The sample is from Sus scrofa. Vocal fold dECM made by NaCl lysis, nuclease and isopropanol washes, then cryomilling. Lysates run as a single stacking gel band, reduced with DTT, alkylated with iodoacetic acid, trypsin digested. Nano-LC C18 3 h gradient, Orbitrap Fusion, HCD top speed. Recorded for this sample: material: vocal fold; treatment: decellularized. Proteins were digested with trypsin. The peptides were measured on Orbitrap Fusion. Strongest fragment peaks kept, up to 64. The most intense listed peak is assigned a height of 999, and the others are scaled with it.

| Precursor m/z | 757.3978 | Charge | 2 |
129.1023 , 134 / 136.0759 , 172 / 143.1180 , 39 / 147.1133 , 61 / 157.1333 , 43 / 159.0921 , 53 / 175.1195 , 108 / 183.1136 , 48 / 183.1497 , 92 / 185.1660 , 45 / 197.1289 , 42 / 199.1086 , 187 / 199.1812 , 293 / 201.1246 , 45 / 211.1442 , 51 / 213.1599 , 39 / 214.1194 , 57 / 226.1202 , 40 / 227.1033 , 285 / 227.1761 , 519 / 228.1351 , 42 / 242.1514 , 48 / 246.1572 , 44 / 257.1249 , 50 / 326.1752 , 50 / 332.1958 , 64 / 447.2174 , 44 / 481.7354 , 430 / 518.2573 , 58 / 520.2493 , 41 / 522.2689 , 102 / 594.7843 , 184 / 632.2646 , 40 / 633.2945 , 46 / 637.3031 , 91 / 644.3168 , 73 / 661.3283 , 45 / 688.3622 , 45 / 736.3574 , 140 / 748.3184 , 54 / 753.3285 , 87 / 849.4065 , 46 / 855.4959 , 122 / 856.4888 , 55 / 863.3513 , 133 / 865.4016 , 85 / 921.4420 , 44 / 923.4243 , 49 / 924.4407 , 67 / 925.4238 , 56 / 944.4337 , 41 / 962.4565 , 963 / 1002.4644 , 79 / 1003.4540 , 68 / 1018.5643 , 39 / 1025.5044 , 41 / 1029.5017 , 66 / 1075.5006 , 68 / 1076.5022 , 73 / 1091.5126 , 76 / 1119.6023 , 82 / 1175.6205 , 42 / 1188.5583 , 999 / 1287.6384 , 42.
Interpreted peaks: 1188.5583 -> y10 | 962.4565 -> y8 | 227.1761 -> b2 | 481.7354 -> y8(2+) | 199.1812 -> a2 | 227.1033 -> PE internal | 199.1086 -> PE-CO internal | 594.7843 -> y10(2+) | 736.3574 -> y6 | 175.1195 -> y1 | 522.2689 -> y4 | 637.3031 -> y5 | 865.4016 -> y7 | 1091.5126 -> y9 | 644.3168 -> y11(2+) | 326.1752 -> VPE internal | 185.1660 -> LV-CO internal | 246.1572 -> y2 | 1287.6384 -> y11 | 197.1289 -> VP internal | 213.1599 -> LV internal
Leading candidate: LLVPEPEVDFEAR
Reliability: 99%
Modified residues: none | Chemical formula: C69H108N16O22 | Theoretical neutral mass: 1512.7824 Da | Species: Sus scrofa | Precursor neutral mass: 1512.781 Da | Residues the ladder does not order: F10-E11